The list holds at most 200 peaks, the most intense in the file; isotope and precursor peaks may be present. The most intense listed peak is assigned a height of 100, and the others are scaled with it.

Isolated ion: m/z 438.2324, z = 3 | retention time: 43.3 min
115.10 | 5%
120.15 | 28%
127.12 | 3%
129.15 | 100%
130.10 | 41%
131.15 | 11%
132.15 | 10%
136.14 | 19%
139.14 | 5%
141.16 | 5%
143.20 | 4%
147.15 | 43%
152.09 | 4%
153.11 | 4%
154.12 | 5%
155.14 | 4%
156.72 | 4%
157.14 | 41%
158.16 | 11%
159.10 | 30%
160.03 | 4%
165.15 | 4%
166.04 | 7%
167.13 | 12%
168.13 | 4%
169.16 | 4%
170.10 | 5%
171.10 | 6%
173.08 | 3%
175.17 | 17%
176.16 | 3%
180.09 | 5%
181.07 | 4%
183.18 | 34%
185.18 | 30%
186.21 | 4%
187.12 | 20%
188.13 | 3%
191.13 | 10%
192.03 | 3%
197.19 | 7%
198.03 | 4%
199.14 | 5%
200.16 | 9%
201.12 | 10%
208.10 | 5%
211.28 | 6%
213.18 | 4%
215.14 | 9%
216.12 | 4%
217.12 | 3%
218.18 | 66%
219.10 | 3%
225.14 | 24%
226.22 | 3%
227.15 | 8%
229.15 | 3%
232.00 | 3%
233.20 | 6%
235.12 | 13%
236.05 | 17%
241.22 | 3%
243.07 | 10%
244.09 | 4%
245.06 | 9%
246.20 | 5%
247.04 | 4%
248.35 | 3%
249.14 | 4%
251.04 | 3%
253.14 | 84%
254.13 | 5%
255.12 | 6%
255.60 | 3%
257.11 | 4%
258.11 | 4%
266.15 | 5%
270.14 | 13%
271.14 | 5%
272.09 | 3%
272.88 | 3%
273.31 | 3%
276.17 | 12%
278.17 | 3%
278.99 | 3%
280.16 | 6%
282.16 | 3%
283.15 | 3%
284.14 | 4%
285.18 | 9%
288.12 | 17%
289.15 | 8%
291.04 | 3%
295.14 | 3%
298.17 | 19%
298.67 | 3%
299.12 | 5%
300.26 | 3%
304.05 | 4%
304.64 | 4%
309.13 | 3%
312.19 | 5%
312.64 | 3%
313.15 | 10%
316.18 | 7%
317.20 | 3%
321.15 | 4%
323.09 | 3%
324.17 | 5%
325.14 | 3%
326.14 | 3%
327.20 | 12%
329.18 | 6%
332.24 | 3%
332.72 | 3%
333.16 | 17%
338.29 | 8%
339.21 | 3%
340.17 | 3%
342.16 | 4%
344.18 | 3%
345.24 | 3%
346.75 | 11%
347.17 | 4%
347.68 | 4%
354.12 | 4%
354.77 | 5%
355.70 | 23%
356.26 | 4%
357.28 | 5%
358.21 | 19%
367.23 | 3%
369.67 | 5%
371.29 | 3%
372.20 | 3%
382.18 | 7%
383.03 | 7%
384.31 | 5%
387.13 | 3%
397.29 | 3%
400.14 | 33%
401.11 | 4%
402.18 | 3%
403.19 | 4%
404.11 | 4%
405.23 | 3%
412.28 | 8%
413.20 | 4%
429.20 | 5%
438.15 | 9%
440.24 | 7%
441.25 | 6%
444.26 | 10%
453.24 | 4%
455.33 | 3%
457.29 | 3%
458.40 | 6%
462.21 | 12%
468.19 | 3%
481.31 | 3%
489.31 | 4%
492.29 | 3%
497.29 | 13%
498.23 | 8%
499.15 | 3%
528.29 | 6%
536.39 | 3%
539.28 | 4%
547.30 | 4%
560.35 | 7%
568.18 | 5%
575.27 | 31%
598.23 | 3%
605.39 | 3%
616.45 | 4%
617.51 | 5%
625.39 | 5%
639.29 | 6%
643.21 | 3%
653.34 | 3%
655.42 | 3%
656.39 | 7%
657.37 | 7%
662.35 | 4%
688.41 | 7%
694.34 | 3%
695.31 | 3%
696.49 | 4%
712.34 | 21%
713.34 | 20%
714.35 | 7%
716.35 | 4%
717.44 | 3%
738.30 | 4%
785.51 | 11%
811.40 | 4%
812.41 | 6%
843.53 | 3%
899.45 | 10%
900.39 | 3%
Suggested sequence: DHFKPILEDAK
Match probability: 0.99
Formula: C60H93N15O18
Precursor mass error: -5.3 ppm
Explained intensity: 32%
Cleavages seen: 9 of 10
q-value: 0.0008
Source protein: EF-hand domain-containing protein (AB1Y20_013672, A0AB34IHZ3)
Protein positions: 78-88
Taxon: Prymnesium parvum
Interpreted peaks: 120.15 imm. F | 129.15 y1-H2O | 147.15 y1 | 167.13 y3^2 | 200.16 y2-H2O | 218.18 y2 | 225.14 a2 | 235.12 b2-H2O | 253.14 b2 | 288.12 y5^2 | 313.15 b5^2 | 333.16 y3 | 400.14 b3 | 401.11 b3+i | 444.26 y4-H2O | 462.21 y4 | 528.29 b4 | 575.27 y5 | 688.41 y6 | 785.51 y7

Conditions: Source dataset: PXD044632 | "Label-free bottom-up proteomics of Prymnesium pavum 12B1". Organism: Prymnesium parvum. Sample conditions: strain: 12B1; material: lyophilized cell pellet; extract: tryptic peptides (urea/SDS lysate). The protease used was trypsin. Mass spectrometer: Orbitrap Fusion. Fragmentation method: HCD. Fragment masses are of low resolution, good to about 0.5 m/z.